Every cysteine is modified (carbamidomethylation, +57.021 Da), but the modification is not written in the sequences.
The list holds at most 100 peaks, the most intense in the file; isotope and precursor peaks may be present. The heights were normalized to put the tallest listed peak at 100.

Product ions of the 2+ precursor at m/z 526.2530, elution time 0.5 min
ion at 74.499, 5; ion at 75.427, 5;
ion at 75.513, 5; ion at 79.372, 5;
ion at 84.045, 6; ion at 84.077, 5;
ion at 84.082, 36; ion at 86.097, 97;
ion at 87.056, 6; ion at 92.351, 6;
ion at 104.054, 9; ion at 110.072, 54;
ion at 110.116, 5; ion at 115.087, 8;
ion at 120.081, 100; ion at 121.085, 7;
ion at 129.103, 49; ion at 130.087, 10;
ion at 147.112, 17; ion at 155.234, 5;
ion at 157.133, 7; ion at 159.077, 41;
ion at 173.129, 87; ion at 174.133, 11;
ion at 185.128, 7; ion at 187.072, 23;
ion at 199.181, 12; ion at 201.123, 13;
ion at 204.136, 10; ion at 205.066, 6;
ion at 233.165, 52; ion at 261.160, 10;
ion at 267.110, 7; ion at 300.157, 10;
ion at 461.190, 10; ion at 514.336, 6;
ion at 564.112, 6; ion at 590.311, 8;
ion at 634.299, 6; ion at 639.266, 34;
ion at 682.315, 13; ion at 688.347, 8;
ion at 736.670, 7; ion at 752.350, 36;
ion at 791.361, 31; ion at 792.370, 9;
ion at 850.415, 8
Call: DALIEM[Oxidation]SEK [0.98]
Modifications: oxidation on M6
Theoretical neutral mass: 1050.4903 Da
Explained intensity: 41%
From protein: Uncharacterized protein HP_1429 (HP_1429, O25971)
Species: Helicobacter pylori
Measured neutral mass: 1050.491 Da
Annotated peaks: y1 147.112; y5 639.266; y6 752.350; b2 187.072; b3 300.157; y1-H2O 129.103; y1-NH3 130.087; y6-CH4SO 688.347; a2 159.077; imm. E-H2O 84.045; imm. K-NH3 84.082; imm. L/I 86.097; imm. M 104.054

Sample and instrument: Experimental condition: organism: Helicobacter pylori. Cleaved with trypsin.